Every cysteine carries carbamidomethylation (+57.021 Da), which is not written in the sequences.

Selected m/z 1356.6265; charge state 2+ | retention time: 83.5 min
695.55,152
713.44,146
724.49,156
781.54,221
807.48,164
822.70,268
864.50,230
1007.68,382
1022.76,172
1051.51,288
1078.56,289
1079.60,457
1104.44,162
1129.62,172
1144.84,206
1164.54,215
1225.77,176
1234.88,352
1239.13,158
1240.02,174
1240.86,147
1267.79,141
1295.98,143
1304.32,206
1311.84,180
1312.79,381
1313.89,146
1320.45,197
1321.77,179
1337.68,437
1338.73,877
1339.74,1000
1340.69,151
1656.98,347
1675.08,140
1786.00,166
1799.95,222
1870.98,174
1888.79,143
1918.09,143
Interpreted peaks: 822.70 [y8+]; 1007.68 [y10+]; 1078.56 [y11+]; 1234.88 [y13+]; 1656.98 [y17+]; 1786.00 [y18+]; 1240.02 [y25++]; 781.54 [b8-H2O+]
Best hit: AYGGGVFFQEGSN[+0.9840]YGVAGQGPAVHDAR
P(correct): 0.40
Close rivals: AYGGGVFFQEGSNYGVAGQGPAVHDAR as its M+1 isotope (prob. 0.25); AYGGGVFFQ[+0.9840]EGSNYGVAGQGPAVHDAR (prob. 0.10)

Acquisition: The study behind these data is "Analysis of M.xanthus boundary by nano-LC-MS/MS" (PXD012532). Organism: Myxococcus xanthus DK 1622. Sample conditions: strain: DK1622; material: colony cells from interaction zone; medium: CTT agar (1.5%); pairing: wild type with wild type (non-boundary); genotype: wild type. Digestion protease: trypsin. Mass spectrometer: LTQ Orbitrap Velos. Fragmentation method: CID. MS2 resolution: low (0.5 m/z tolerance).